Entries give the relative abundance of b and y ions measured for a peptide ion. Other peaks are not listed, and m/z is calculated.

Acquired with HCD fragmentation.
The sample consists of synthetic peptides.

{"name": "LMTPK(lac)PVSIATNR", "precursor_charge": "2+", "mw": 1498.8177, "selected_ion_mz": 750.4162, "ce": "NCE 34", "mzs": [1255.700, 1211.670, 1154.653, 1057.600, 857.484, 839.470, 760.431, 661.363, 628.354, 577.830, 574.331, 529.304, 461.247, 429.246, 390.210, 346.180, 289.162, 245.132, 175.119], "intensities": [7, 1, 43, 9, 100, 1, 3, 8, 5, 18, 9, 6, 4, 3, 2, 5, 1, 15, 12], "annotation": ["y11", "b11", "y10", "y9", "y8", "b7", "y7", "y6", "y11 2+", "y10 2+", "y5", "y9 2+", "y4", "y8 2+", "y3", "b3", "y2", "b2", "y1"]}

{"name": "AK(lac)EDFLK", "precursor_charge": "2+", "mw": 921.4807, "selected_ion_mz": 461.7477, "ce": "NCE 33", "mzs": [851.451, 663.298, 651.335, 522.292, 516.230, 426.229, 407.265, 401.203, 272.160, 260.197, 147.113], "intensities": [38, 3, 100, 26, 10, 23, 29, 7, 37, 33, 47], "annotation": ["y6", "b5", "y5", "y4", "b4", "y6 2+", "y3", "b3", "b2", "y2", "y1"]}

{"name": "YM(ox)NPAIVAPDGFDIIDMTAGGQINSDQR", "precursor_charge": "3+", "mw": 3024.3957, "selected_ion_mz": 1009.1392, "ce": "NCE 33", "mzs": [1277.590, 1160.547, 876.428, 860.422, 805.391, 706.323, 593.239, 523.255, 425.149, 418.204, 311.106, 303.178, 175.119], "intensities": [6, 5, 23, 7, 24, 24, 11, 4, 17, 7, 27, 100, 44], "annotation": ["y12", "y22 2+", "b8", "y7", "b7", "b6", "b5", "y10 2+", "b3", "y3", "b2", "y2", "y1"]}

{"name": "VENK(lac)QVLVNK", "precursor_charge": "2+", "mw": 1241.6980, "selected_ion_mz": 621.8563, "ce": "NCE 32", "mzs": [1143.637, 1014.594, 982.557, 900.551, 883.488, 770.404, 700.435, 671.336, 572.377, 507.801, 473.308, 360.224, 261.156, 229.118, 147.113], "intensities": [2, 18, 1, 6, 1, 3, 9, 9, 5, 2, 17, 20, 100, 23, 38], "annotation": ["y9", "y8", "b8", "y7", "b7", "b6", "y6", "b5", "y5", "y8 2+", "y4", "y3", "y2", "b2", "y1"]}

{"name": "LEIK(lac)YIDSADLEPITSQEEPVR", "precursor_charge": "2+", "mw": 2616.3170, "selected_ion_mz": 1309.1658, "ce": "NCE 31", "mzs": [1898.934, 1670.823, 1583.791, 1512.754, 1462.731, 1397.727, 1333.689, 1284.643, 1220.604, 1155.600, 1105.578, 1059.528, 1058.548, 945.464, 844.416, 832.482, 780.396, 757.384, 719.397, 556.334, 500.283, 371.240, 356.218, 274.187, 243.134, 175.119], "intensities": [1, 10, 1, 11, 2, 12, 1, 12, 11, 100, 14, 2, 8, 13, 11, 5, 2, 9, 18, 10, 6, 15, 2, 1, 16, 9], "annotation": ["y17", "y15", "y14", "y13", "b12", "y12", "b11", "y11", "b10", "y10", "b9", "b18 2+", "y9", "y8", "y7", "b6", "b13 2+", "y6", "b5", "b4", "y4", "y3", "b3", "y2", "b2", "y1"]}